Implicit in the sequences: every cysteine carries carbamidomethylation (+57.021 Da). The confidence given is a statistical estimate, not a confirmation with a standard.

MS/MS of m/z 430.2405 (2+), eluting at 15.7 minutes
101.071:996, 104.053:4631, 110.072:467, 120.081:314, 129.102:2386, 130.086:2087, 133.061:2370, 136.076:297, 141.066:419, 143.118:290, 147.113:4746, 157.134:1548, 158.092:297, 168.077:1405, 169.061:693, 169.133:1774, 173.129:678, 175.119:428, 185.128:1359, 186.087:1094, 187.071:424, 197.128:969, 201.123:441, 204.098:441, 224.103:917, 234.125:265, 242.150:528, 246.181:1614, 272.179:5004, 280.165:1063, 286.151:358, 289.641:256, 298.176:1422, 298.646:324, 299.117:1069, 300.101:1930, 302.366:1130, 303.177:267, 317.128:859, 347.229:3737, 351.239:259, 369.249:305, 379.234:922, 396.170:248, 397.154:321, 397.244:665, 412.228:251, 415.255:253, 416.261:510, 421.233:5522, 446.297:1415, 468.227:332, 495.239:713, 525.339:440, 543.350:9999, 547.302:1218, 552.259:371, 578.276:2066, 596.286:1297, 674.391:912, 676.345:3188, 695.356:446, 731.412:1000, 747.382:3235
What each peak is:
147.113 → y1 +K
246.181 → y2 +V
347.229 → y3 +T
446.297 → y4 +V
543.350 → y5 +P
272.179 → y5^2
674.391 → y6 +M
731.412 → y7 +G
186.087 → b2 +QG
317.128 → b3 +M
129.102 → y1-18
130.086 → y1-17
525.339 → y5-18
168.077 → b2-18
169.061 → b2-17
299.117 → b3-18
300.101 → b3-17
396.170 → b4-18
397.154 → b4-17
495.239 → b5-18
596.286 → b6-18
695.356 → b7-18
101.071 → a1
158.092 → a2
421.233 → precursor-18^2
169.133 → int PV-28
173.129 → int VT-28
197.128 → int PV
201.123 → int VT
280.165 → int PVT-18
298.176 → int PVT
397.244 → int PVTV
104.053 → imm. M
Peptide matches:
1. QGMPVTVK: 99%
PTMs: none | Monoisotopic mass: 858.4633 Da | Intensity explained: 71% | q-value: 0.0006 | Observed mass: 858.466 Da

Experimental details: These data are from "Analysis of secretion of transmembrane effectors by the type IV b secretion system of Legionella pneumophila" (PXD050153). Organism of origin: Legionella pneumophila. Proteins were digested with trypsin. The peptide ions were fragmented by HCD; the mass spectrometer was Q Exactive.